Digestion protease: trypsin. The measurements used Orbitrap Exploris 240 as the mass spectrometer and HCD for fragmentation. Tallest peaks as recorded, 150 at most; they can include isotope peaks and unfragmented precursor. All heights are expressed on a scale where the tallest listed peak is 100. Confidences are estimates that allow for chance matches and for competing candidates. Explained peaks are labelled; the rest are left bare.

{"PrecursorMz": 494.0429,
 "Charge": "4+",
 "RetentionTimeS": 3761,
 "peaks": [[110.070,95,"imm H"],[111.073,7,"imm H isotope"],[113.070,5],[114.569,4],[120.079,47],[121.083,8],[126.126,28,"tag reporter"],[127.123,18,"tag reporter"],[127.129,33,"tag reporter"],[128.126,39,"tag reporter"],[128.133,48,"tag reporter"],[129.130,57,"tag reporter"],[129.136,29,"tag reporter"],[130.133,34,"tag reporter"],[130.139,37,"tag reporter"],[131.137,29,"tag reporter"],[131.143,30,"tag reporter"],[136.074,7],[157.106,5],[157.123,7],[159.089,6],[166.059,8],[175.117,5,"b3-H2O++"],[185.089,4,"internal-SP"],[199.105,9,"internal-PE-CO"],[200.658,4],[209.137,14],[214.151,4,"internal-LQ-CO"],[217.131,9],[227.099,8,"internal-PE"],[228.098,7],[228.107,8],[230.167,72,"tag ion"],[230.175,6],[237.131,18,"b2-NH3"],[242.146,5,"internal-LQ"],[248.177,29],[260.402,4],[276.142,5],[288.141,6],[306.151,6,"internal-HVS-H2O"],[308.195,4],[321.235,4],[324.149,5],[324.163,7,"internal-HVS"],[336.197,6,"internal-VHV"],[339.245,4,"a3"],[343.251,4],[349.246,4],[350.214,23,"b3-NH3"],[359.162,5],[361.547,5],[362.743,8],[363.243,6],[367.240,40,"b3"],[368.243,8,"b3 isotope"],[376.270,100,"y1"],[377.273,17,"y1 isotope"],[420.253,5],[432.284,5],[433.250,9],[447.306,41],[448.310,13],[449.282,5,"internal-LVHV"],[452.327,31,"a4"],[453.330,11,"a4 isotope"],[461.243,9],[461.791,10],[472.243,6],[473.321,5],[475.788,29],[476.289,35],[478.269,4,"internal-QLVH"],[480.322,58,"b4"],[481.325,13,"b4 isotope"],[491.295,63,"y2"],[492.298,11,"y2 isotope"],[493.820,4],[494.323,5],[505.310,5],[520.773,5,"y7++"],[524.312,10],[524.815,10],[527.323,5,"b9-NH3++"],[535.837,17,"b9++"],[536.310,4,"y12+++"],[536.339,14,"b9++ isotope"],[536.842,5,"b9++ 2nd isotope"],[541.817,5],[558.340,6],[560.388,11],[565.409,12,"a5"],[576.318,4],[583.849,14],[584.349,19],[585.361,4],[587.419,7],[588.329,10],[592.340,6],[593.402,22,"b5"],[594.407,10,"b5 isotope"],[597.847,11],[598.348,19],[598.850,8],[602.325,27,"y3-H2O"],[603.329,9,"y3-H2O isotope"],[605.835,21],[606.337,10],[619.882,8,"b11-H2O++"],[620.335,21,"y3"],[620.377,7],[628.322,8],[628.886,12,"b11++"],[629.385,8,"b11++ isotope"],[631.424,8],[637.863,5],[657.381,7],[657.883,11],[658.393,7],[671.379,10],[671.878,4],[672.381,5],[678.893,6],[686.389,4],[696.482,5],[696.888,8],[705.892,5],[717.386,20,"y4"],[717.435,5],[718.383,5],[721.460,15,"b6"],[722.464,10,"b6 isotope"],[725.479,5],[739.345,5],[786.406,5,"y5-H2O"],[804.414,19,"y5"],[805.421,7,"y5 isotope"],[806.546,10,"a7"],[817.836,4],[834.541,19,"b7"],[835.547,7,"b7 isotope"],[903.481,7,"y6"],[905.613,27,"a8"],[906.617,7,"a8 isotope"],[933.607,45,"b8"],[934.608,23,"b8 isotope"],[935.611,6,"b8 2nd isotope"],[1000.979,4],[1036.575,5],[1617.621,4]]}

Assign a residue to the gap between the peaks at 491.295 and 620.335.
Spacing 129.040 -> glutamate (E), residue mass 129.043.

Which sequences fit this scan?
1) RPLILQLVHVSPEDK[TMT6plex] (99%)

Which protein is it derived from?
Dynamin-1-like protein (Dnm1l, Q8K1M6), residues 61 to 75.

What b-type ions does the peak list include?
b3, b4, b5, b6, b7, b8, b9 and b11.

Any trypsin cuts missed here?
None present.

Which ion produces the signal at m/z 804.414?
At m/z 804.414 the ion is y5, which denotes the last 5 residues (SPEDK), charge 1+.